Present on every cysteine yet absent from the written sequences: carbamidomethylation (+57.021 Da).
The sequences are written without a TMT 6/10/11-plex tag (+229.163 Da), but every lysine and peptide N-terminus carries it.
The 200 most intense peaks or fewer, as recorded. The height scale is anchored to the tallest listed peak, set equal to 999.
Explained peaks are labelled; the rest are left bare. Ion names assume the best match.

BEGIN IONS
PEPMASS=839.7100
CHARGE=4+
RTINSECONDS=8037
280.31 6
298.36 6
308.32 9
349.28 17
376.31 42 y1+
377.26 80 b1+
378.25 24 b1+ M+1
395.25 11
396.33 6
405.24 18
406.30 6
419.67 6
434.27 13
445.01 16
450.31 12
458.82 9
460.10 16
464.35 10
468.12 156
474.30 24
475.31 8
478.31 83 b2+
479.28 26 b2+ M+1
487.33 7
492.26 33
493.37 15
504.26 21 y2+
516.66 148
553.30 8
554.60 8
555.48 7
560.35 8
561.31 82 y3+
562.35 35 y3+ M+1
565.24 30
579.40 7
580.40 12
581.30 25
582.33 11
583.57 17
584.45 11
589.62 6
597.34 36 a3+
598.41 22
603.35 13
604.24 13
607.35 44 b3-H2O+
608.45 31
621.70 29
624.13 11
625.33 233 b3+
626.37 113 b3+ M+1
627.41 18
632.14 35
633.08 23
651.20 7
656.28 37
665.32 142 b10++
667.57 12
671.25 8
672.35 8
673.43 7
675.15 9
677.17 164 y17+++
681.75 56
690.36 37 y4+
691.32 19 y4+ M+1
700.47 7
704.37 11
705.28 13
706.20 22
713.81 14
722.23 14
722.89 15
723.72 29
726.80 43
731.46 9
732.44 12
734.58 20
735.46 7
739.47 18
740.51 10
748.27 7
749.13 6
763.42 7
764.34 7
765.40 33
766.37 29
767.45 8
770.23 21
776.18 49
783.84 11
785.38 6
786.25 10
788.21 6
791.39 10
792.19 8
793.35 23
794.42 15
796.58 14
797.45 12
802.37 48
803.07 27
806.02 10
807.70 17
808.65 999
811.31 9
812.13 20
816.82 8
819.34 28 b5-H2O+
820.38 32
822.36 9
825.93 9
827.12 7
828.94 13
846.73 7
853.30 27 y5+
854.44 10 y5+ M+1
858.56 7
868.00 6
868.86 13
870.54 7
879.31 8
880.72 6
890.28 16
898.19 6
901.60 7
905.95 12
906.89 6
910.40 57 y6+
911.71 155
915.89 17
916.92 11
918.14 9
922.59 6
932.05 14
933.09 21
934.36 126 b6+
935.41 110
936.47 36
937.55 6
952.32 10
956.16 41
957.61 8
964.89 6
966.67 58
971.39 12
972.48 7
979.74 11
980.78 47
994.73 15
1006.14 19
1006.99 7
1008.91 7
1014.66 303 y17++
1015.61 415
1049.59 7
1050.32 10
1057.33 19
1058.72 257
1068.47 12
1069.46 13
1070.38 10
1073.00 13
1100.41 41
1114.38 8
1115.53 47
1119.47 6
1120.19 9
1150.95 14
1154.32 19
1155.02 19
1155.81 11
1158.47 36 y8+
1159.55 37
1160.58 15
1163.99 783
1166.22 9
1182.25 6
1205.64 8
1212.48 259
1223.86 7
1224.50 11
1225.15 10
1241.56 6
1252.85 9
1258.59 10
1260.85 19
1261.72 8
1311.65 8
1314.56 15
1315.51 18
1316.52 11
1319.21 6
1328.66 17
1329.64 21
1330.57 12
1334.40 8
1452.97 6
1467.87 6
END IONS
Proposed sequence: FTFPDPPPLSPPVLGLHGVTFGYEGQK
Confidence: secure
Mods: only the fixed ones | Intensity explained: 23% | Bonds covered: 12 of 26 | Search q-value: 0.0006 | Taxon: Mus musculus | Neutral mass: 3354.811 Da | Residues whose order the peaks leave open: P4-P6, P7-S10, P11-V19, T20-F21

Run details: Sample species: Mus musculus. Sample conditions: material: liver; strain: Collaborative Cross inbred strains (mixed); mixed: 10 Collaborative Cross mice of both sexes plus pooled reference channel. Proteins were cut into peptides with trypsin. Instrument: Orbitrap Fusion Lumos; fragmentation: CID. Fragment masses are of low resolution, good to about 0.5 m/z.